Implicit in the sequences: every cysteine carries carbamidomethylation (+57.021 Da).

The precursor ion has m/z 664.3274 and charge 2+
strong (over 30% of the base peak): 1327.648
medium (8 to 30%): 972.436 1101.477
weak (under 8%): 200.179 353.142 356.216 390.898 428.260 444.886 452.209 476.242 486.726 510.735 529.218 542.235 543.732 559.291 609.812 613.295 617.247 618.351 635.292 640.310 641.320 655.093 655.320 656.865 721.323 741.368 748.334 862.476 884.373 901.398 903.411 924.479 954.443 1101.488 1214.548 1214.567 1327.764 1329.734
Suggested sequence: LLEACTFHK[+72.0211]H
Assignment confidence: highly likely
Molecular formula: C59H90N16O17S
Theoretical neutral mass: 1326.6391 Da
Error: +0.9 ppm
Backbone bonds with an ion: 7 of 9
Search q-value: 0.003
Taxon: Mus musculus
Fragment annotation: 356.22 (b3), 486.73 (b8^2), 542.24 (y8-H2O^2), 640.31 (y4), 655.32 (precursor-H2O^2), 741.37 (y5), 884.37 (y6-NH3), 901.40 (y6), 954.44 (b8-H2O), 972.44 (y7), 1101.48 (y8), 1214.57 (y9), 1327.65 (precursor)

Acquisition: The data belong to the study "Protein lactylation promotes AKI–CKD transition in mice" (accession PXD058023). Species: Mus musculus. The sample: material: kidney. Protein cleavage by trypsin. The spectra were recorded on timsTOF Pro. Processing: isotope clusters collapsed and converted to charge 1; other peaks left as measured.